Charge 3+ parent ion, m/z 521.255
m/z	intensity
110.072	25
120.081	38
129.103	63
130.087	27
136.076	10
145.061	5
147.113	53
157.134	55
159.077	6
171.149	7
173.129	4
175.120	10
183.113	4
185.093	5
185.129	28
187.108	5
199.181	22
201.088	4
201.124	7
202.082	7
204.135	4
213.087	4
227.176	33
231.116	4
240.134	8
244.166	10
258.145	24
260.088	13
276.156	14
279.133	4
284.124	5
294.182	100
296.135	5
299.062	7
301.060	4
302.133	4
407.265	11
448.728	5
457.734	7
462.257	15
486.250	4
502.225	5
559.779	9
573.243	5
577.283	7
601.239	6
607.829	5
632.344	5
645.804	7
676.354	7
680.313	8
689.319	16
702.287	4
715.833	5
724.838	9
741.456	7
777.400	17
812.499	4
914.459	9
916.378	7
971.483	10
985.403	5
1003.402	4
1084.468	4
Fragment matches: 110.072 -> Imm-H, 120.081 -> Imm-F, 129.103 -> y1-H2O, 130.087 -> y1-NH3, 145.061 -> int. SG, 147.113 -> y1, 157.134 -> a2, 159.077 -> int. AS, 173.129 -> int. TV-CO, 183.113 -> int. TV-H2O, 185.129 -> b2, 187.108 -> int. SV, 201.124 -> int. TV, 244.166 -> a3, 258.145 -> y2-H2O, 260.088 -> int. SGD, 276.156 -> y2, 284.124 -> int. VDS-H2O, 296.135 -> int. GHT, 302.133 -> int. VDS, 448.728 -> y8-H2O²⁺, 457.734 -> y8²⁺, 462.257 -> y4, 486.250 -> y9²⁺, 559.779 -> y10²⁺, 577.283 -> y5, 645.804 -> y12²⁺, 676.354 -> y6, 680.313 -> y13-H2O²⁺, 689.319 -> y13²⁺, 715.833 -> y14-H2O²⁺, 724.838 -> y14²⁺, 777.400 -> y7, 914.459 -> y8, 971.483 -> y9
ID: LASGDFGHTVDSVEK
P(correct): 0.99
PTMs: none
Share of listed intensity explained: 63%
Cleavages seen: 12 of 14
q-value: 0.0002
Taxon: Homo sapiens
Residues the ladder does not order: G4-D5, S12-V13

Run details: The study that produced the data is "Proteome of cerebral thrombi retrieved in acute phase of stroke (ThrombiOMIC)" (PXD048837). The sample was taken from Homo sapiens. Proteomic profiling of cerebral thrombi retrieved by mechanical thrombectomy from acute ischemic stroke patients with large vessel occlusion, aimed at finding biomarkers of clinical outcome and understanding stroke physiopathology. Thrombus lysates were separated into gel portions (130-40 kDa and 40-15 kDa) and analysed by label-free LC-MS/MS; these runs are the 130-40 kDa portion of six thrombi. Sample details: material: cerebral thrombus; clinical group: acute ischemic stroke with large vessel occlusion; treatment: mechanical thrombectomy; extract: gel portion 130-40 kDa, in-gel tryptic digest. Peptides were produced with trypsin as the protease. For these measurements the instrument was Q Exactive and fragmentation was done by HCD.